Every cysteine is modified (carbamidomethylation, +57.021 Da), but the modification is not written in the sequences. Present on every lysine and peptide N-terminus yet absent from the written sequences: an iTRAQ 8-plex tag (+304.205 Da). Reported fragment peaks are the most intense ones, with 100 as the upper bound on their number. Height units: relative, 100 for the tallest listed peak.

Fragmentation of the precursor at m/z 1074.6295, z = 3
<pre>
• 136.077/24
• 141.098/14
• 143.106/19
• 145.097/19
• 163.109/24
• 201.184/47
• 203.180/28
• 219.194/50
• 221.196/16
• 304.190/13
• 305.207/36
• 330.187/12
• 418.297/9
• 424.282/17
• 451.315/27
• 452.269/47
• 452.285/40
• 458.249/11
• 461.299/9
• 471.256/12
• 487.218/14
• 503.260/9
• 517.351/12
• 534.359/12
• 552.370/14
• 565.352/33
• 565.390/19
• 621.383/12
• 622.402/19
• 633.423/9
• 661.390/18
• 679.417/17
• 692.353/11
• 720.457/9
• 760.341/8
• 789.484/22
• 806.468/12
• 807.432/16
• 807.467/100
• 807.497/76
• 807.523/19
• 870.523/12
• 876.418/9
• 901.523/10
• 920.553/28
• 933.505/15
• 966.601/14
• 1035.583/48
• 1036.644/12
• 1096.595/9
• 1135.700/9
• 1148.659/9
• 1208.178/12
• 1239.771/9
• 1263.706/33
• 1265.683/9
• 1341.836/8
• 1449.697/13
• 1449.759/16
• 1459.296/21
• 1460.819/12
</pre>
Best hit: FLGGQLDLDADGYIVTKPGTTK
How sure: high, 99%
Modifications: only the fixed ones | Chemical formula: C125[13C]21H237N34[15N]3O43 | Matched intensity: 43% | Bond coverage: 13 of 21 | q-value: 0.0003 | Source protein: Thioredoxin reductase (Ahy_Scaffold1g107240, A0A444WV29) | Residues: 300-321 | Neutral mass: 3220.867 Da
Fragment matches:
136.077 imm(Y)
424.282 a(1)
451.315 y(1)
452.285 b(1)
534.359 y(2)-H2O
552.370 y(2)
633.423 int(VTK)
661.390 b(4)-H2O
679.417 b(4)
720.457 y(8)++
789.484 y(5)-H2O
807.467 b(5)
807.497 y(5)
920.553 b(6)
1035.583 b(7)
1148.659 b(8)
1208.178 b(17)++
1239.771 y(6)
1263.706 b(9)
1449.759 b(11)

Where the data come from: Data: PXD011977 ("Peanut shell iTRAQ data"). Sample: Arachis hypogaea. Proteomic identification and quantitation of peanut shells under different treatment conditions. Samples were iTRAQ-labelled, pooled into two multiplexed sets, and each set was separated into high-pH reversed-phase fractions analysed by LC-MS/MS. Sample conditions: run type: fraction series; material: shell; extract: high-pH reversed-phase peptide fraction; itraq channels: mixed treatment conditions. Protein cleavage by trypsin. Run on TripleTOF 5600.